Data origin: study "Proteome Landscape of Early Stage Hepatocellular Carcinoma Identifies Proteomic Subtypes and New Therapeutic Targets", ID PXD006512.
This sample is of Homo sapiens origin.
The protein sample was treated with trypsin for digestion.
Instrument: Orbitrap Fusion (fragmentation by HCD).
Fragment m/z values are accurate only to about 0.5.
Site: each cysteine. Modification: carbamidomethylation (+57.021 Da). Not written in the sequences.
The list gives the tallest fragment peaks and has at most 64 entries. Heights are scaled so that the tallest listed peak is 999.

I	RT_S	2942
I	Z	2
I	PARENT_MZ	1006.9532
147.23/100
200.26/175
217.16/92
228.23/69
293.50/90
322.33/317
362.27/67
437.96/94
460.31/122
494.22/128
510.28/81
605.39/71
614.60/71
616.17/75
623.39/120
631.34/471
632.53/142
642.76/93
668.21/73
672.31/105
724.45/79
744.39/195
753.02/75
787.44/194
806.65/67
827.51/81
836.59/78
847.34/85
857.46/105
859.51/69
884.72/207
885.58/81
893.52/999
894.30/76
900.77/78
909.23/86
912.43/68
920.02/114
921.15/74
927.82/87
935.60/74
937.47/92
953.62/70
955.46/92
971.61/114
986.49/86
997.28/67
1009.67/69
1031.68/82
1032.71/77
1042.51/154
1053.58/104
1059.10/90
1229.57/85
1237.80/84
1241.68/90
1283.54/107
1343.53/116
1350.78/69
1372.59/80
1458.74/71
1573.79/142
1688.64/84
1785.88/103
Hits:
- NLPDN[Deamidated]DNEENLIHGDFR [98%]
Modified residues: deamidation on N5
Monoisotopic mass: 2011.8872 Da
Explained intensity: 53%
Cleavages seen: 13 of 16
Taxon: Homo sapiens
Observed mass: 2011.892 Da
Identified fragments: 200.26 is a2 | 228.23 is b2 | 322.33 is y2 | 494.22 is y4 | 631.34 is y5 | 632.53 is y5+i | 672.31 is y11^2 | 744.39 is y6 | 787.44 is y13^2 | 857.46 is y7 | 893.52 is y15^2 | 920.02 is b16^2 | 953.62 is y8-18 | 971.61 is y8 | 1042.51 is b9 | 1229.57 is y10 | 1241.68 is a11 | 1343.53 is y11 | 1458.74 is y12 | 1573.79 is y13 | 1688.64 is y14 | 1785.88 is y15